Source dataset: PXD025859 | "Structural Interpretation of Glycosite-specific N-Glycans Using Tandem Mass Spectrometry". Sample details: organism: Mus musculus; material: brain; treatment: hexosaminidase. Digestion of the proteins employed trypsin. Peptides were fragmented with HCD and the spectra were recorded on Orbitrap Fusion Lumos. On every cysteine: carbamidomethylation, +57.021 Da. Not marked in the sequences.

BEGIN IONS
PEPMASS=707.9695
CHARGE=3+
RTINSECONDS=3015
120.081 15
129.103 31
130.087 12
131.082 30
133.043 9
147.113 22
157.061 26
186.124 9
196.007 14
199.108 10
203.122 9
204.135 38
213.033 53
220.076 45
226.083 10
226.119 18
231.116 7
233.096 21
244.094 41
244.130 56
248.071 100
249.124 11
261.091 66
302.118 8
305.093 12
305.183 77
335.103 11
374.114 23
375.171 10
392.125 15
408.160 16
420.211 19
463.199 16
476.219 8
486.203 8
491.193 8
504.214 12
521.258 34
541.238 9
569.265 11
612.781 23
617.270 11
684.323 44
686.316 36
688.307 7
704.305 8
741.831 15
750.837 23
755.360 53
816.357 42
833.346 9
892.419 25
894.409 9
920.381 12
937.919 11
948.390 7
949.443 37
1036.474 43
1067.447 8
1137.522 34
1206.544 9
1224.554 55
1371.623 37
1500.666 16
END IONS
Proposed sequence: SCSGVMEFSTSGHAYTDTGK, probability 0.99
Calculated monoisotopic mass: 2120.8779 Da
Mass error: +4.1 ppm
Bond coverage: 18 of 19
Precursor neutral mass: 2120.887 Da
Identified fragments: 147.113 is y1 +K; 204.135 is y2 +G; 305.183 is y3 +T; 420.211 is y4 +D; 521.258 is y5 +T; 684.323 is y6 +Y; 755.360 is y7 +A; 892.419 is y8 +H; 949.443 is y9 +G; 1036.474 is y10 +S; 1137.522 is y11 +T; 569.265 is y11^2; 1224.554 is y12 +S; 612.781 is y12^2; 1371.623 is y13 +F; 686.316 is y13^2; 1500.666 is y14 +E; 750.837 is y14^2; 816.357 is y15^2 +M; 894.409 is y17^2 +GV; 937.919 is y18^2 +S; 248.071 is b2 +SC; 335.103 is b3 +S; 392.125 is b4 +G; 491.193 is b5 +V; 129.103 is y1-18; 130.087 is y1-17; 186.124 is y2-18; 1206.544 is y12-18; 741.831 is y14-18^2; 374.114 is b4-18; 220.076 is a2; 463.199 is a5; 203.122 is VM-28 internal; 226.119 is SGV-18 internal; 231.116 is VM internal; 233.096 is ME-28 internal; 244.130 is SGV internal; 261.091 is ME internal; 305.093 is CSG internal; 375.171 is SGVM internal; 408.160 is MEF internal; 120.081 is immonium F; 133.043 is immonium C(cam)